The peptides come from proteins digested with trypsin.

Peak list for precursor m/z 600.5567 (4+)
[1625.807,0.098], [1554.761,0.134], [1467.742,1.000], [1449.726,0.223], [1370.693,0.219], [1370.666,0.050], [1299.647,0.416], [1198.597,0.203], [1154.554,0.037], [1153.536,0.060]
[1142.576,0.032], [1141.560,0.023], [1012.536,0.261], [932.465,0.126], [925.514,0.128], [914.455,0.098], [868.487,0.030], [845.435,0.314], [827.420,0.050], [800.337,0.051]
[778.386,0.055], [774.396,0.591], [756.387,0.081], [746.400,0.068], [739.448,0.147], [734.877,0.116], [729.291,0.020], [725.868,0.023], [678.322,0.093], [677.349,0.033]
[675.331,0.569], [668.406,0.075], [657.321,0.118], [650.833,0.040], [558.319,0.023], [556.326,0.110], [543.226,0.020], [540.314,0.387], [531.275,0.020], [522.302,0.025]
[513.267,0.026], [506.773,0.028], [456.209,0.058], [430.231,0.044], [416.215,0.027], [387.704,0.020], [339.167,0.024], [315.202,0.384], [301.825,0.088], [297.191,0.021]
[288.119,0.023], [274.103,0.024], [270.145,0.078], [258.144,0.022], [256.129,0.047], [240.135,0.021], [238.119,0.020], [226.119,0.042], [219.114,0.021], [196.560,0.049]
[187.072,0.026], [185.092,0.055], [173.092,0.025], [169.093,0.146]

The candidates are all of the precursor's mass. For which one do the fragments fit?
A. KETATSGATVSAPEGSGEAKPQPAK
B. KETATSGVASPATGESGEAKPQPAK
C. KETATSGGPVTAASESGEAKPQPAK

B, sequence KETATSGVASPATGESGEAKPQPAK. b and y ions matched in the spectrum: 15 for A, 23 for B and 15 for C.

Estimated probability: 0.99
What each peak is: int. TA 173.09, int. SP 185.09, int. GE 187.07, int. PQ 226.12, int. ASP-H2O 238.12, b2-H2O 240.14, int. ASP 256.13, b2 258.14, int. PAT 270.15, int. GES 274.10, int. TGE 288.12, y3-H2O 297.19, y3 315.20, b8++ 387.70, b4 430.23, int. PATGE 456.21, y10++ 506.77, b5-H2O 513.27, b5 531.28, y5 540.31, y21+++ 657.32, y6 668.41, b7 675.33, y15-NH3++ 725.87, y7 739.45, a8 746.40, b8-H2O 756.39, b8 774.40, b9-H2O 827.42, b9 845.44, y8 868.49, b10-H2O 914.46, y9 925.51, b10 932.47, y10 1012.54, y12 1198.60, y13 1299.65, y14 1370.69, y15-H2O 1449.73, y15 1467.74, y16 1554.76, y17 1625.81